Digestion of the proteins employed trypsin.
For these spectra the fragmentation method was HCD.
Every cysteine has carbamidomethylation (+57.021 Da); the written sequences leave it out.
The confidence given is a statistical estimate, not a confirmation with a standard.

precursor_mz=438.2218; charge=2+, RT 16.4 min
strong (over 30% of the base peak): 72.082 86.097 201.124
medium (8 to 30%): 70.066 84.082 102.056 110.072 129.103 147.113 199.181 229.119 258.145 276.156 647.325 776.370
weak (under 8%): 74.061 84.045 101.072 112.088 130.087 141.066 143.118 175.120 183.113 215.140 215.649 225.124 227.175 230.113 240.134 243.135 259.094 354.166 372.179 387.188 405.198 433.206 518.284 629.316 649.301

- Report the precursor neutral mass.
  Mass (neutral) 874.429 Da, computed as (m/z − 1.00728) × 2.

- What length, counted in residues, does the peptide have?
  The peptide is 7 residues long.

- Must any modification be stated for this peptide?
  No, none.

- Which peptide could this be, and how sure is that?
  1. VEELEEK: secure, 99%

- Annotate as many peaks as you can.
  y1+ 147.113 | y2+ 276.156 | y3+ 405.198 | y4+ 518.284 | y5+ 647.325 | y6+ 776.370 | b2+ 229.119 | y1-H2O+ 129.103 | y1-NH3+ 130.087 | y2-H2O+ 258.145 | y3-H2O+ 387.188 | y5-H2O+ 629.316 | a2+ 201.124 | int(EL-CO) 215.140 | int(EL-H2O) 225.124 | int(EL) 243.135 | int(EE) 259.094 | int(EEL-H2O) 354.166 | int(EEL) 372.179 | imm(V) 72.082 | imm(E-H2O) 84.045 | imm(K-NH3) 84.082 | imm(L/I) 86.097 | imm(E) 102.056

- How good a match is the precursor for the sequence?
  Using the theoretical m/z of 438.2215, one obtains an error of +0.8 ppm.

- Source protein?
  Formin-like protein 1 (FMNL1, O95466), residues 480 to 486.

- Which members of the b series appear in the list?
  b2.

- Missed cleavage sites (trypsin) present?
  Count: 0.